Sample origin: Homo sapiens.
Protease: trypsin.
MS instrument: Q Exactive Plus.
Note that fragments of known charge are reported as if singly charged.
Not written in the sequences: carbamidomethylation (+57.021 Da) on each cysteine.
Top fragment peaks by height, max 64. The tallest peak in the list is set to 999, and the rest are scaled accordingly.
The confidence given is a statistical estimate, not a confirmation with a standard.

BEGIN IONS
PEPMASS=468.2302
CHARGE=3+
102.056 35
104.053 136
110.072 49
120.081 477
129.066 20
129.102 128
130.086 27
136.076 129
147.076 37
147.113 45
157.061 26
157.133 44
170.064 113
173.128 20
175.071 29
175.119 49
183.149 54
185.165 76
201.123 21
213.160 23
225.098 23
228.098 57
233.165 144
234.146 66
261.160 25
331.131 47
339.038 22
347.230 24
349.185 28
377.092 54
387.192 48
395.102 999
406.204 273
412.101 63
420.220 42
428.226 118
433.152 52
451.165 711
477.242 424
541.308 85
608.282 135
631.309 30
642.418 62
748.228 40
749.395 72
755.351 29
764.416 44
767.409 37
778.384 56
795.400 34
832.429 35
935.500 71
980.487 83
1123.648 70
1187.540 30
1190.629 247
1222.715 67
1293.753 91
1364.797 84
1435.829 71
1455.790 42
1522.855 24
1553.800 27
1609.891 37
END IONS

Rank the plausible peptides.
QDKIYFMAGSSR
Reliability: very high

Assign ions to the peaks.
imm M (104.053), imm F (120.081), imm Y (136.076), y(1) (175.119), y(3) (349.185), y(4) (406.204), y(5) (477.242), y(6) (608.282), b(5)-NH3 (631.309), y(7) (755.351), a(6) (767.409), b(6)-NH3 (778.384), b(6) (795.400)